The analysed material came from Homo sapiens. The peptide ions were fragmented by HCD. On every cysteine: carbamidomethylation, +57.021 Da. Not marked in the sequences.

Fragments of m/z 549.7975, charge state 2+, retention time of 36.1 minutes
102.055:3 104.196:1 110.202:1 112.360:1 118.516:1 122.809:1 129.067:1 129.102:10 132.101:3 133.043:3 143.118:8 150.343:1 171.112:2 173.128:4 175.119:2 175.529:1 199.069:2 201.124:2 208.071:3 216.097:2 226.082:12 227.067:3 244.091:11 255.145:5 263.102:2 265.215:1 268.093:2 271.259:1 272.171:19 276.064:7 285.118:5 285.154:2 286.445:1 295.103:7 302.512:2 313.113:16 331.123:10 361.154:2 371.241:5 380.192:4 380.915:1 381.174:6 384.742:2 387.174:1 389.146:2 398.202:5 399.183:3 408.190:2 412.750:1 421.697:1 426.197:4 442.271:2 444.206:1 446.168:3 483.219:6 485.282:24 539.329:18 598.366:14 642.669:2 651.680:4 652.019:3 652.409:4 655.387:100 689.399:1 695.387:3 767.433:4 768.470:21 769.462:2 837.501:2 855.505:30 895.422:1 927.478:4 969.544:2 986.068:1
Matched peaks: a1 = 102.055, LG-CO internal = 143.118, LG internal = 171.112, SL-CO internal = 173.128, y1 = 175.119, SL internal = 201.124, a2 = 216.097, b2-H2O = 226.082, b2-NH3 = 227.067, b2 = 244.091, y2-NH3 = 255.145, y2 = 272.171, GIN internal = 285.154, b3-H2O = 313.113, b3 = 331.123, y3 = 371.241, y7++ = 384.742, b4-H2O = 426.197, b4 = 444.206, b5-H2O = 483.219, y4 = 485.282, y5 = 598.366, y6 = 655.387, y7 = 768.470, y8-H2O = 837.501, y8 = 855.505, y9 = 969.544
Call: ENSLGINVPR
Assignment confidence: 0.99
Mods: none | Precursor mass error: -2.3 ppm | Intensity explained: 69% | Bonds covered: 9 of 9 | Organism: Homo sapiens | Measured neutral mass: 1097.580 Da | Order not shown by the fragments: none